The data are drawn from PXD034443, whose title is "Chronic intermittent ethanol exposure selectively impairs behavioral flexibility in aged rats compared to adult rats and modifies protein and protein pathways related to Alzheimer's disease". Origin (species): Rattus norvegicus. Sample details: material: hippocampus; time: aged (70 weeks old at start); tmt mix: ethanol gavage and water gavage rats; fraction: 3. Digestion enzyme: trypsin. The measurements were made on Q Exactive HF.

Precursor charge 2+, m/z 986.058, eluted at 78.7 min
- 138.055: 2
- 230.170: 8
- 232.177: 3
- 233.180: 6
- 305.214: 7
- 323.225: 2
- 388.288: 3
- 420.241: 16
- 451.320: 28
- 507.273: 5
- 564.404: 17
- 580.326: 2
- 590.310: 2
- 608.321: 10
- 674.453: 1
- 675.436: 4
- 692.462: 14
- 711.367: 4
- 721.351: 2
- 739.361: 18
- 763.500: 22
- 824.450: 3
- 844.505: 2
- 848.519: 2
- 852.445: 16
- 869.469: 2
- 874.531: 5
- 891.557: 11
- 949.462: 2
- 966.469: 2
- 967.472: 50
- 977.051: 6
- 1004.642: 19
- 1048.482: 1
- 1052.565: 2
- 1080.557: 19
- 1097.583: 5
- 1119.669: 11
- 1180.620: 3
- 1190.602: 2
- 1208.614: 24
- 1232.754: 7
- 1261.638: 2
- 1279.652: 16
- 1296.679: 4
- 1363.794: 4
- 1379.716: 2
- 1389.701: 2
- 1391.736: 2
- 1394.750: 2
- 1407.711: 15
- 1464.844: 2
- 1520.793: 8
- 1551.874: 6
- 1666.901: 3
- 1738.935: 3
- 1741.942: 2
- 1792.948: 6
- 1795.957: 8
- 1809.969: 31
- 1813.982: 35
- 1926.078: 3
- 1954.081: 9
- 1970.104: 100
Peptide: (+304.21)-DSTMLDLQAQLK(+304.21)
P(correct): 99%
Alternatives: n/a
PTMs: a TMTpro tag on the N-terminus and a TMTpro tag on K12
Molecular formula: C73[13C]14H149N17[15N]4O27S
Share of listed intensity explained: 61%
Bonds covered: 11 of 11
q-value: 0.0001
Residues whose order the peaks leave open: none
Ions assigned:
y1 451.32
y2 564.40
y3 692.46
y4 763.50
y5 891.56
y6 1004.64
y7 1119.67
y8 1232.75
y9 1363.79
y10 1464.84
y11 1551.87
b1 420.24
b2 507.27
b3 608.32
b4 739.36
b5 852.45
b6 967.47
b7 1080.56
b8 1208.61
b9 1279.65
b10 1407.71
b11 1520.79
y3-H2O 674.45
y3-NH3 675.44
y5-NH3 874.53
b3-H2O 590.31
b4-H2O 721.35
b6-H2O 949.46
b8-H2O 1190.60
b9-H2O 1261.64
b10-H2O 1389.70
a3 580.33
a4 711.37
a5 824.45
a7 1052.57
a8 1180.62
a10 1379.72
precursor-H2O 2+ 977.05
whole tag 305.21